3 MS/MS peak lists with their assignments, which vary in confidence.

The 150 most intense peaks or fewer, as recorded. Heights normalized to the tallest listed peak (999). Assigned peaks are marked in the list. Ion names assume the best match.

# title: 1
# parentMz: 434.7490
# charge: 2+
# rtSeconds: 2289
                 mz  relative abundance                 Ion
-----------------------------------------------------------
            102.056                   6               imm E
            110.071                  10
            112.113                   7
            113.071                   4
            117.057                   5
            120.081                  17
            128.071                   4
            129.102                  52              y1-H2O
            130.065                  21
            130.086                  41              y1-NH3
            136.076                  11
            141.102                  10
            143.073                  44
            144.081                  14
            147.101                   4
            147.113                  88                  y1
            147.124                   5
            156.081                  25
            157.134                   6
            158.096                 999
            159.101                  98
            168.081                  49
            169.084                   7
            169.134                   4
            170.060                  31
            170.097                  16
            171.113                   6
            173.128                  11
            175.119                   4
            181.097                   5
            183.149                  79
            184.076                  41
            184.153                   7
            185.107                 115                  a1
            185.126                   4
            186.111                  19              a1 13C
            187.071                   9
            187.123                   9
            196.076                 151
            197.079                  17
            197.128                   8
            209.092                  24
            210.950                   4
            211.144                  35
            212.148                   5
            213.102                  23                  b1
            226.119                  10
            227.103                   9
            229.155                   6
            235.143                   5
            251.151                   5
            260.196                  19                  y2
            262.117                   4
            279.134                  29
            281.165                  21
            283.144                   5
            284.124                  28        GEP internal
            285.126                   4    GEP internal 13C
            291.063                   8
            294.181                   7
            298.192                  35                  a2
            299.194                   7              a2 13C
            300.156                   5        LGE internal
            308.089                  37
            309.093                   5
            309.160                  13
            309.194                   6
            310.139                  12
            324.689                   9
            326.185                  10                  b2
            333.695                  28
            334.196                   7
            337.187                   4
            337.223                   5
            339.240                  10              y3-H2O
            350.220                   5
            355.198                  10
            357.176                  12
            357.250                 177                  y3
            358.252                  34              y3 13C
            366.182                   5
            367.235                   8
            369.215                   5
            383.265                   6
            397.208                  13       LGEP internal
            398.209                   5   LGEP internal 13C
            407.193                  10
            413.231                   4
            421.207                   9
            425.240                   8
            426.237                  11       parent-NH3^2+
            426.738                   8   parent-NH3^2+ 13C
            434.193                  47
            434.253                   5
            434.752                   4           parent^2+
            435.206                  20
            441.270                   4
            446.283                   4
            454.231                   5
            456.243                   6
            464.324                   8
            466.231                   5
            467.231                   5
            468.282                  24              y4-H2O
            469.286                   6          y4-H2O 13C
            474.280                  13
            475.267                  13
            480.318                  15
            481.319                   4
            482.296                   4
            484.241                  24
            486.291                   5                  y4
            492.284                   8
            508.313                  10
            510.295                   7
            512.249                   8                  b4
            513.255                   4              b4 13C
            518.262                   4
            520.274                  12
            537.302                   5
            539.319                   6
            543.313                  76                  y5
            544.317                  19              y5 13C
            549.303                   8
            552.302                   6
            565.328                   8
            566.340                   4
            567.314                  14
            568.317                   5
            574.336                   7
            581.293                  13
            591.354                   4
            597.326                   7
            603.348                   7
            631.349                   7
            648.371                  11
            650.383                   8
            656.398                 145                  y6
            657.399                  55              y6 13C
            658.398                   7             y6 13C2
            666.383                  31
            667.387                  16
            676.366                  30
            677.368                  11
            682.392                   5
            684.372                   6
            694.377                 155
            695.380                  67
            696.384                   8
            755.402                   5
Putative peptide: [+26.0157]-WLGEPIK (prob. 85%)
Calculated monoisotopic mass: 867.4854 Da | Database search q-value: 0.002 | Residues the ladder does not order: none

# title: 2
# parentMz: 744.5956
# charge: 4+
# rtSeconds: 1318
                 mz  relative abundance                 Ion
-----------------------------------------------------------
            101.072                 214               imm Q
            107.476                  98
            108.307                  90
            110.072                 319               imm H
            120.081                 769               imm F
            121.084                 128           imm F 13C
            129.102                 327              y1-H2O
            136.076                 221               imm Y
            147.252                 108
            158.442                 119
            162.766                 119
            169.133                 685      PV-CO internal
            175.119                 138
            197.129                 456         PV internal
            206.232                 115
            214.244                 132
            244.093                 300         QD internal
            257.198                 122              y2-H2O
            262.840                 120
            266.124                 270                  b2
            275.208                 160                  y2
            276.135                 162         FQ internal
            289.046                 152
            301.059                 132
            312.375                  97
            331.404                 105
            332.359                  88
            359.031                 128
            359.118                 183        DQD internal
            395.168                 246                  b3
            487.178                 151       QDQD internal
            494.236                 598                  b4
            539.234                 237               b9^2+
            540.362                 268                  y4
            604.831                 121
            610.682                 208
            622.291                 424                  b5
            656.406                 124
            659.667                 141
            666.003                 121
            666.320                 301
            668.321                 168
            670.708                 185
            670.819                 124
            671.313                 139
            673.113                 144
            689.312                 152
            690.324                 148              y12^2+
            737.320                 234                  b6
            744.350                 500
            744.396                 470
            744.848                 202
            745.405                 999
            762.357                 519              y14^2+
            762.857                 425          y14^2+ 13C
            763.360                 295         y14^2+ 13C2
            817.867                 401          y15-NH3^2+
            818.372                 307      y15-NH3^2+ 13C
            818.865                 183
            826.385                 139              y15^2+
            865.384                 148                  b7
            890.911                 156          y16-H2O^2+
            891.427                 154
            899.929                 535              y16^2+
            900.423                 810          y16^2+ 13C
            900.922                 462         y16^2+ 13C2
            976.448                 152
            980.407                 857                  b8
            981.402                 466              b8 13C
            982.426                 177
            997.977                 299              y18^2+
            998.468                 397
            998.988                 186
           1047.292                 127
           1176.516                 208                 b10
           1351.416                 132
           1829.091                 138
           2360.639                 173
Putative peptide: HQEVQDQDPVFQGSDSSGYQSDHKKK with an M+1 precursor (prob. 99%)
Elemental formula: C125H188N38O47 | Calculated monoisotopic mass: 2973.3489 Da | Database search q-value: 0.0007 | Residues the ladder does not order: H1-Q2, G13-S14, D15-D22, H23-K24

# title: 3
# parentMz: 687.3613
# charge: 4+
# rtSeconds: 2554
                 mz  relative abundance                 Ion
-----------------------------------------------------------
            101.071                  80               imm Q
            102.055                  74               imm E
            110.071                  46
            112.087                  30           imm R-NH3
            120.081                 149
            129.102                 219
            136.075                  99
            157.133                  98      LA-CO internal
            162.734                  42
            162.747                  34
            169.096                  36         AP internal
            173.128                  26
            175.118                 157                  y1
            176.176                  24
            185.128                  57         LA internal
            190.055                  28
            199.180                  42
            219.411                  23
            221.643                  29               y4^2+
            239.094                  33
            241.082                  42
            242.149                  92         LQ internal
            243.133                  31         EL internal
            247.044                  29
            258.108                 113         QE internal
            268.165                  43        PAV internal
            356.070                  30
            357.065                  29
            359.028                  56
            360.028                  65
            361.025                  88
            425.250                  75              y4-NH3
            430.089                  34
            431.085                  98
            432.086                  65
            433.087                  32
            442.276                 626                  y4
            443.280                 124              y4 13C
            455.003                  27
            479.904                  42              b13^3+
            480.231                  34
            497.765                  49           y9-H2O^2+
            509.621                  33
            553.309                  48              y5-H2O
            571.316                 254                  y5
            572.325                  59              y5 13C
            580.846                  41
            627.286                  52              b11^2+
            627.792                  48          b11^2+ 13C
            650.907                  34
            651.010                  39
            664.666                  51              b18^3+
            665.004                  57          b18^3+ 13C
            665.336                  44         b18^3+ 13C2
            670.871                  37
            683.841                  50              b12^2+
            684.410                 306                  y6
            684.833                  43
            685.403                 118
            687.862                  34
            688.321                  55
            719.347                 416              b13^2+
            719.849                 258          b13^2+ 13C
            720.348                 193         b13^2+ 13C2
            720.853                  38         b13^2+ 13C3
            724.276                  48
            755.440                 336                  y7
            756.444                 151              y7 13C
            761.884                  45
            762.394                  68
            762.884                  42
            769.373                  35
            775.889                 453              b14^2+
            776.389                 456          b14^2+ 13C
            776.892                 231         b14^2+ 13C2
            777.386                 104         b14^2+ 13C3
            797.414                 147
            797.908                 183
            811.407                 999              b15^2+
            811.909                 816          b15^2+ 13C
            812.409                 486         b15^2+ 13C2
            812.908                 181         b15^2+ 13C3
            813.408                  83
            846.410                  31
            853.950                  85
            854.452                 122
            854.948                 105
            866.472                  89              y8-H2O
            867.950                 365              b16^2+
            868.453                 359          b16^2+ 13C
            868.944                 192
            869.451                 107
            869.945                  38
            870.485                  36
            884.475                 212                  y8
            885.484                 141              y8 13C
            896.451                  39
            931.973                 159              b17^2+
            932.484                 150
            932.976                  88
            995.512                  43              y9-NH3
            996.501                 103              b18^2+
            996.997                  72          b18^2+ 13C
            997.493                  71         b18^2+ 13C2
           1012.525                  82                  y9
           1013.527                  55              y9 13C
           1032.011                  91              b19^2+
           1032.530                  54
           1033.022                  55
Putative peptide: RAPPGGC[+57.0215]E[+14.0157]ERELALALQEALEPAVR (prob. 15%) / RAPPGGC[+57.0215]EERE[+14.0157]LALALQEALEPAVR (prob. 15%) / RAPPGGC[+57.0215]EE[+14.0157]RELALALQEALEPAVR (prob. 15%) / R[+14.0157]APPGGC[+57.0215]EERELALALQEALEPAVR (prob. 15%)
The site of the modification is ambiguous.

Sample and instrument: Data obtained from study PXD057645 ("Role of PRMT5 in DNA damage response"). organism=Homo sapiens. The study examines PRMT5, a symmetric arginine dimethyltransferase, and its interacting nuclear and mitochondrial proteins in human cells, and evaluates arginine methylation of these partners. Protein reduced with 5 mM TCEP, alkylated with 50 mM iodoacetamide, trypsin digested (1:50, 16 h, 37 °C), C18 desalted, resuspended in 2% acetonitrile/0.1% formic acid; LC-MS/MS on Orbitrap Exploris 240. Enzyme used for proteolysis: trypsin. Instrument used: Orbitrap Exploris 240. Fragmentation used: HCD.